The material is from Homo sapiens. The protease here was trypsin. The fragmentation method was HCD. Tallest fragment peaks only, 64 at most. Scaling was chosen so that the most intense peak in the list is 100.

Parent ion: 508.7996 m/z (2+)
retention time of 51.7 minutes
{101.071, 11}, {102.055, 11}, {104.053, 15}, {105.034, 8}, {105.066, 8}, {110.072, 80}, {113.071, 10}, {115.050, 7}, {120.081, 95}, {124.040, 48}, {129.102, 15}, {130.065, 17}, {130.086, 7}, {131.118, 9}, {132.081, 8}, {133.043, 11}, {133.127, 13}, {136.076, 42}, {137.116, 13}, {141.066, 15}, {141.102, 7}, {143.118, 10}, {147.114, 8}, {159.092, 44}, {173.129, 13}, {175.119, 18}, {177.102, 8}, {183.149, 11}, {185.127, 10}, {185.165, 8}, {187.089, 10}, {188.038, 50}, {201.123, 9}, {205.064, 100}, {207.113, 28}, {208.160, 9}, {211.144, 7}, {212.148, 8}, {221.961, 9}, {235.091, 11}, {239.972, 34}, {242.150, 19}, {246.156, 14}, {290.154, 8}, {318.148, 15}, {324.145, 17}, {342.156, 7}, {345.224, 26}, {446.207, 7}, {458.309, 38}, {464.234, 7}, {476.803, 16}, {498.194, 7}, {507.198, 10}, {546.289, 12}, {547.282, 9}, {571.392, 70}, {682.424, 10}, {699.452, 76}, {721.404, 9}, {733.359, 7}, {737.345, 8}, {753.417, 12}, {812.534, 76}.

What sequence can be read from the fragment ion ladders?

The neutral mass calculated from the precursor m/z 508.7996 and charge 2+ is 1015.585 Da.

y series, read from the C-terminus, starting from water plus a proton (19.018):
y1 175.119: +156.101 = R
y2 246.156: +71.037 = A
y3 345.224: +99.068 = V
y4 458.309: +113.085 = L/I
y5 571.392: +113.083 = L/I
y6 699.452: +128.060 = Q
y7 812.534: +113.082 = L/I
From the final y ion to the whole peptide (MH+): 204.06 = a mass that would fit G + M(+15.99)

b ladder, read from the N-terminal end, beginning with a proton (1.007):
b2 205.064: +204.057 = a mass that would fit G + M(+15.99)
b3 318.148: +113.084 = L/I
b4 446.207: +128.059 = Q

The steps fix [204.057 Da]LQLLVAR, where a mass stands for residues that they leave open. Any L could be I.

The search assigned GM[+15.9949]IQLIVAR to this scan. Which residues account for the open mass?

204.057 = GM[+15.9949] (calculated 204.057)
The whole peptide comes to 1015.585 Da, against 1015.585 measured.

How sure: high, 99%
Fragment annotation:
- 175.119: y1
- 246.156: y2
- 345.224: y3
- 458.309: y4
- 571.392: y5
- 699.452: y6
- 812.534: y7
- 205.064: b2
- 318.148: b3
- 446.207: b4
- 682.424: y6-NH3
- 141.066: b2-CH4SO
- 290.154: a3
- 476.803: precursor-CH4SO²⁺
- 101.071: imm Q
- 104.053: imm M